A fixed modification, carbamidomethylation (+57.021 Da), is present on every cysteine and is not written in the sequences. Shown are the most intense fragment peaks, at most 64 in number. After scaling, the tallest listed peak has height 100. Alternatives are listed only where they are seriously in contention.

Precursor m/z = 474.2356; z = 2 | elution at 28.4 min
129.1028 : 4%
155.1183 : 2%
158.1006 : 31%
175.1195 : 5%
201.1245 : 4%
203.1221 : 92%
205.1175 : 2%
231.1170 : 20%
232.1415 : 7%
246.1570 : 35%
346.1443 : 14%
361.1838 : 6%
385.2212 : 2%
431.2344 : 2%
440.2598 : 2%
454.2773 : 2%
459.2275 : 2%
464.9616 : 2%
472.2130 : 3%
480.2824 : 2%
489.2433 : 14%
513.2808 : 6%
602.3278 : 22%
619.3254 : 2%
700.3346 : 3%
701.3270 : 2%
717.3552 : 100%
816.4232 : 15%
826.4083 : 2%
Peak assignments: 175.1195 y1 +R; 246.1570 y2 +A; 361.1838 y3 +D; 489.2433 y4 +Q; 602.3278 y5 +L; 717.3552 y6 +D; 816.4232 y7 +V; 231.1170 b2 +MV; 346.1443 b3 +D; 459.2275 b4 +L; 472.2130 y4-NH3; 700.3346 y6-NH3; 203.1221 a2; 431.2344 a4
Plausible peptides: {"MVDLQDAR": 0.99}
PTMs: none; Molecular formula: C38H66N12O14S; Precursor error: +2.6 ppm; Share of listed intensity explained: 83%; Protein match: Disabled homolog 2-interacting protein (DAB2IP, Q5VWQ8); Taxon: Homo sapiens; Order not shown by the fragments: none

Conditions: Organism(s): Homo sapiens. Fragmentation by HCD.